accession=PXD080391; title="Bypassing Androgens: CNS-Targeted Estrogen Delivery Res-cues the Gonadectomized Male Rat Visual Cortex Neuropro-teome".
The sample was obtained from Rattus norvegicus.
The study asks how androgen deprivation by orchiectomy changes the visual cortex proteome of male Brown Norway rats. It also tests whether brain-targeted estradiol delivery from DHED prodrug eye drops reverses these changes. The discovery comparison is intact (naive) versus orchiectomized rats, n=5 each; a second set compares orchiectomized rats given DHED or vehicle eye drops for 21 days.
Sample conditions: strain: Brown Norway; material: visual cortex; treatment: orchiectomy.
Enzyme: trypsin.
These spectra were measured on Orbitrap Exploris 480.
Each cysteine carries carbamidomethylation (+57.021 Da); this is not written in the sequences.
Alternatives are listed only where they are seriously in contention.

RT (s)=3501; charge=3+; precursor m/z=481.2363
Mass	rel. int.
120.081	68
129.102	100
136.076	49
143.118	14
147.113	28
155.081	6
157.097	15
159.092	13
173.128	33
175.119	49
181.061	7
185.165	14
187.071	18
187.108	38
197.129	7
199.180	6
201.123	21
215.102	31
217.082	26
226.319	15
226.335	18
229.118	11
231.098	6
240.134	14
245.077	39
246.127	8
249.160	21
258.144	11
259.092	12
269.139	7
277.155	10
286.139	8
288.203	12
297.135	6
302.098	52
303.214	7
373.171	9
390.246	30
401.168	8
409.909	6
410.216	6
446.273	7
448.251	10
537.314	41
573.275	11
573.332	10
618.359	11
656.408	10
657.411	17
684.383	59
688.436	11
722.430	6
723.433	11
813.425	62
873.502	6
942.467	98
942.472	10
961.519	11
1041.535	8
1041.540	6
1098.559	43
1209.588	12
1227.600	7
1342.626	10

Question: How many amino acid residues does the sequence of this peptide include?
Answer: Residues: 12.

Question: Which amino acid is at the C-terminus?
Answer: Arginine (R).

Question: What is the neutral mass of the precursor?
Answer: Mass (neutral) 1440.687 Da, computed as (m/z − 1.00728) × 3.

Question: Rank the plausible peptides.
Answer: VDEGVEEFFSKR, probability 99%

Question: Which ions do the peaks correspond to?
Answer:
129.102,GV-CO internal
942.467,y7
120.081,imm(F)
813.425,y6
684.383,y5
302.098,DEG internal
175.119,y1
1098.559,y9
537.314,y4
245.077,DE internal
187.108,a2
215.102,b2
390.246,y3
217.082,DE-CO internal
201.123,VE-CO internal
187.071,EG internal
157.097,GV internal
259.092,EE internal
1209.588,y10-H2O
229.118,VE internal
1342.626,y11
373.171,a4
286.139,EGV internal
401.168,b4
1041.535,y8
1227.600,y10
303.214,y2
231.098,EE-CO internal

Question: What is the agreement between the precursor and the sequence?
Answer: The theoretical m/z is 481.2368, which gives an error of -1.0 ppm.

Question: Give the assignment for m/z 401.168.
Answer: m/z: 401.168 | Ion: b4 | Description: the first 4 residues (VDEG), charge 1+

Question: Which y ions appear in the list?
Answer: y1, y2, y3, y4, y5, y6, y7, y8, y9, y10 and y11.

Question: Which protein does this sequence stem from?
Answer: Capping protein regulator and myosin 1 linker 2 (Carmil2, A0A8I6AF10), residues 1016 to 1027 (shared; other genes: 1).